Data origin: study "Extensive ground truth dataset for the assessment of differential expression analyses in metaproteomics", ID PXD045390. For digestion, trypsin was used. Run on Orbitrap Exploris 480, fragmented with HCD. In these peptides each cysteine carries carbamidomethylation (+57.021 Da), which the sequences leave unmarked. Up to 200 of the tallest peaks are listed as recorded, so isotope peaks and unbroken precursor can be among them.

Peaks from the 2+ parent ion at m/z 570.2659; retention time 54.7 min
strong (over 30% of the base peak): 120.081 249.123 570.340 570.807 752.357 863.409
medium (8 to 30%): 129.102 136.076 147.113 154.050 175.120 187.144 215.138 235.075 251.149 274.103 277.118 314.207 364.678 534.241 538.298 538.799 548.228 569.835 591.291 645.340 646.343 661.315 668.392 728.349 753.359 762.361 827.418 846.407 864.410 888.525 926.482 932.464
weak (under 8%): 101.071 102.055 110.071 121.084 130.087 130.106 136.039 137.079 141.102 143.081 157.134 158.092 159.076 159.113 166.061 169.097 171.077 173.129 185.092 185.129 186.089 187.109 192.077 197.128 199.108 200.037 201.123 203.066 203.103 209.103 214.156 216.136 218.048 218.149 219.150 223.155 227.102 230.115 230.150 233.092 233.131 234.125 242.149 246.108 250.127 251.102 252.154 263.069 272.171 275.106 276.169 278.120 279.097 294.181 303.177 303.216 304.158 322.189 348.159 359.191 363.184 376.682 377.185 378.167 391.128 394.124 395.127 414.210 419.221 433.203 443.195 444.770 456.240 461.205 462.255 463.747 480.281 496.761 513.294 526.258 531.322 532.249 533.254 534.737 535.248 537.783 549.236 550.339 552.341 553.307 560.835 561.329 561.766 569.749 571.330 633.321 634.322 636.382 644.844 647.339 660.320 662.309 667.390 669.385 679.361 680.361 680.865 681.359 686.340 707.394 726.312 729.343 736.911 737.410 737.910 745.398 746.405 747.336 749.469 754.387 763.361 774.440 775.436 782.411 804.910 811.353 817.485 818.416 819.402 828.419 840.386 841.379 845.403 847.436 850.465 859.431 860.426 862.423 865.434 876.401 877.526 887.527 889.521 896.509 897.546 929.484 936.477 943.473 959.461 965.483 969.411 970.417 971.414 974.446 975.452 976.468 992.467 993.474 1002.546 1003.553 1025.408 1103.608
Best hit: FETTIDEER
Match confidence: high
Monoisotopic mass: 1138.5142 Da; Precursor mass error: +2.6 ppm; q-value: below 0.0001; Order not shown by the fragments: F1-E2
Assigned peaks:
863.409 → y7
120.081 → imm. F
249.123 → a2
277.118 → b2
762.361 → y6
864.410 → y7 M+1
661.315 → y5
548.228 → y4
175.120 → y1
975.452 → y8-H2O M+1
433.203 → y3
974.446 → y8-H2O
763.361 → y6 M+1
304.158 → y2
102.055 → imm. E
250.127 → a2 M+1
121.084 → imm. F M+1
461.205 → b4-H2O
378.167 → b3
549.236 → y4 M+1
845.403 → y7-H2O
278.120 → b2 M+1
158.092 → y1-NH3
Probable second peptide in the scan: SM(+15.99)LANATDIKDLDRK (3+, m/z 569.63): y1 147.113, b2 235.075, y2 303.216, b3 348.159, y4 531.322, y6 774.440, y7 887.527, y9 1103.608